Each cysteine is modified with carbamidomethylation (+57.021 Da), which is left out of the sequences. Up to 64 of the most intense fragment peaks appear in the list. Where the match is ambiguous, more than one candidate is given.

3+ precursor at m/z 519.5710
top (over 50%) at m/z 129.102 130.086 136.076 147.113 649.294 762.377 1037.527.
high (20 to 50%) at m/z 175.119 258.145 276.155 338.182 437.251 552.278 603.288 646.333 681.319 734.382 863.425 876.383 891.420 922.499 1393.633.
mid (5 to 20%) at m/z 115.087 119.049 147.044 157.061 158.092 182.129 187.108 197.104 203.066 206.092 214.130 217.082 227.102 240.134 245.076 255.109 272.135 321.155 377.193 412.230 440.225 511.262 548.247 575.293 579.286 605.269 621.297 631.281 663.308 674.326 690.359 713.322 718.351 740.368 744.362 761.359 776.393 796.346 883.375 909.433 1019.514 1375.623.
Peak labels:
  175.119 y1
  338.182 y2
  437.251 y3
  552.278 y4
  681.319 y5
  796.346 y6
  883.375 y7
  1393.633 y12
  377.193 b3
  603.288 b5
  674.326 b6
  761.359 b7
  876.383 b8
  158.092 y1-17
  321.155 y2-17
  663.308 y5-18
  1375.623 y12-18
  575.293 a5
  646.333 a6
  440.225 internal-GRPE
  136.076 Imm-Y
Leading candidate: YGRPEASDEDVYR
Est. probability: 0.99
Alternative assignments: none close
Modified residues: none
Formula: C66H97N19O25
Mass error: +0.6 ppm
Intensity explained: 39%
Cleavages seen: 10 of 12
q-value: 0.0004

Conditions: The study's record names Spodoptera frugiperda and Trichoplusia ni. Conditions of this sample: strain: Sf21; material: cells; extract: tryptic peptides, high pH reversed-phase prefractionated; method: MaxQuant Andromeda peak list, HCD FTMS. Digested with trypsin. Multiply charged fragments may be listed at their singly charged m/z, since the data were charge-deconvoluted.